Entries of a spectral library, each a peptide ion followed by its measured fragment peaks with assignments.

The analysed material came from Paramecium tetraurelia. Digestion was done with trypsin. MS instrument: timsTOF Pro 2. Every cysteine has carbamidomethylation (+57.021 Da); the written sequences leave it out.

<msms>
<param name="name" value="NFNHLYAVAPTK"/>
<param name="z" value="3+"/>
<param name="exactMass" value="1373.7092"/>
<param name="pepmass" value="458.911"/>
<mz>345.2121 416.2480 136.0753 515.3184 749.4117 129.1019 147.1123 586.3535 120.0805 234.1223 110.0711 248.1595 171.1119 479.1666 299.0606 358.2080 143.1175 130.0860 199.1073 862.4968 826.3481 592.2484 97.4810 755.3136 674.3295 239.0935 1039.2867 730.3315 252.1074 225.0427 748.3821 327.2011 101.0710 217.0968 950.0817 197.1269 262.1186 860.4028 378.8781 598.3099</mz>
<RelativeIntensity>1000 753 637 332 313 298 283 263 252 161 160 158 142 141 141 140 125 123 114 102 95 94 89 87 84 75 72 71 69 67 62 61 60 60 59 59 58 57 57 56</RelativeIntensity>
<annotation>"y3" "y4" "Y immonium" "y5" "y7" "y1-18" "y1" "y6" "F immonium" "a2" "H immonium" "y2" "internal AV" "" "" "" "internal AV-28" "y1-17" "internal PT" "y8" "" "" "" "" "" "" "" "" "internal NH" "" "" "y3-18" "" "" "" "" "b2" "b7" "" ""</annotation>
</msms>
Match confidence: 0.99